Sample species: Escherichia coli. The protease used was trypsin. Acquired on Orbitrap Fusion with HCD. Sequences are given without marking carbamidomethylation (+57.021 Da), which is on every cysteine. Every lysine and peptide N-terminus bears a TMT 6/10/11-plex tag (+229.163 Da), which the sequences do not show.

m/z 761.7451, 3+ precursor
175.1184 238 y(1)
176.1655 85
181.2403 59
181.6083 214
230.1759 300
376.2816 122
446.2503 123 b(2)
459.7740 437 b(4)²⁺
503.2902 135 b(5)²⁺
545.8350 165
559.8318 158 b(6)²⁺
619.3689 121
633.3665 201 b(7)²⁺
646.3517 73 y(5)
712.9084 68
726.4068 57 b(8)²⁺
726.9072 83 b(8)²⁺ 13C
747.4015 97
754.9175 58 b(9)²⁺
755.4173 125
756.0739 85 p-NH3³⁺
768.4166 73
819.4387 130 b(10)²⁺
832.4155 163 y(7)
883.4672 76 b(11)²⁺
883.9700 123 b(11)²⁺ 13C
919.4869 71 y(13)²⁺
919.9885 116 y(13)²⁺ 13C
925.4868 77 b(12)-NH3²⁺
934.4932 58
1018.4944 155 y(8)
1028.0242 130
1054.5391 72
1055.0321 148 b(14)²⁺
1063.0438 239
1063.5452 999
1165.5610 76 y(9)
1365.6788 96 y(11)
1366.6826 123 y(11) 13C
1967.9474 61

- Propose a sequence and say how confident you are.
  TDKDSLFWGEQTIER (prob. 99%)